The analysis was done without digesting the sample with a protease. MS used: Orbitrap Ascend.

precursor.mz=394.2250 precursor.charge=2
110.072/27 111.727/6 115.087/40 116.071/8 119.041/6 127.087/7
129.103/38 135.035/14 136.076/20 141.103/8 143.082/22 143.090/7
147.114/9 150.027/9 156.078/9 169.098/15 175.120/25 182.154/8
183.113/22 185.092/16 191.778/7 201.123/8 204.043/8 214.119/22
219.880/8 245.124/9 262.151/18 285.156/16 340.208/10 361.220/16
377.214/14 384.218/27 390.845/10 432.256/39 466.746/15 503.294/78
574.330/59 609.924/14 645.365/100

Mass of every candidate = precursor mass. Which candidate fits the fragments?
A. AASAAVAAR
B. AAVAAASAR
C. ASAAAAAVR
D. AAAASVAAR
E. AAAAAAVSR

E, i.e. AAAAAAVSR.

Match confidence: very high, 99%
Marked peaks: 645.365 -> y7, 503.294 -> y5, 574.330 -> y6, 115.087 -> a2, 432.256 -> y4, 175.120 -> y1, 143.082 -> b2, 214.119 -> b3, 262.151 -> y2, 285.156 -> b4, 361.220 -> y3, 245.124 -> y2-17